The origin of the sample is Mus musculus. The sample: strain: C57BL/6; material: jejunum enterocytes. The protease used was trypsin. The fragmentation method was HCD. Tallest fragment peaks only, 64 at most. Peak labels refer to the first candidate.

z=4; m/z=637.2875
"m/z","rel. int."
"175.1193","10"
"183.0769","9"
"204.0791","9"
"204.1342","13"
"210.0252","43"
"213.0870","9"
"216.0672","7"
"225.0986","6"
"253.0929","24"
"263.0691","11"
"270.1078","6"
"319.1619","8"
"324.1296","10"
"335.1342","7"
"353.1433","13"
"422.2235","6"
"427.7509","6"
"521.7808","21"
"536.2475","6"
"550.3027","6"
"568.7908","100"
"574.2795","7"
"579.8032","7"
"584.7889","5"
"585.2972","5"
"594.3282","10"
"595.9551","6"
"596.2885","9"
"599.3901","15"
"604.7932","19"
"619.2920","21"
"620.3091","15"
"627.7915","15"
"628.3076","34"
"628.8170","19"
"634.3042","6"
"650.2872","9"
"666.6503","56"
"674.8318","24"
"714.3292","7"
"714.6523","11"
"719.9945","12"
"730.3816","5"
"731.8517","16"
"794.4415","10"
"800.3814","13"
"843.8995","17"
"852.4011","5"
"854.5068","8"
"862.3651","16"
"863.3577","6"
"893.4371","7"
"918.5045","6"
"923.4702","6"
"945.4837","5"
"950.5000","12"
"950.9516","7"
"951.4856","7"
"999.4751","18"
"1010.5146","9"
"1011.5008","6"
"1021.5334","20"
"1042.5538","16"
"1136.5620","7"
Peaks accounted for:
y1 175.12
b2-H2O 183.08
b3-H2O 270.11
internal PDVSH 536.25
y9++ 568.79
y15+++ 595.96
y15+++ iso1 596.29
y16+++ 634.30
internal PDVSHN 650.29
y17+++ 666.65
y11++ 674.83
y18+++ 719.99
y12++ 731.85
y13++ 800.38
y14++ 843.90
y15++ 893.44
y16++ 950.95
y17++ 999.48
Hits:
1) EASTC[+57.0215]PDVSHNPDPC[+57.0215]SLNPHRR	0.90
Modifications: carbamidomethylation on C5 and carbamidomethylation on C15; Mass error: +0.9 ppm; Bonds covered: 10 of 21; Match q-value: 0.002; Taxon: Mus musculus; Order not shown by the fragments: E1-T4, P12-D13, P14-R21
Probably mixed in: M[+15.9949]DSESLFKDGK [z=2] - y2 204.13, b2 263.07, y3 319.16, y5 594.33, y7 794.44, y9 1010.51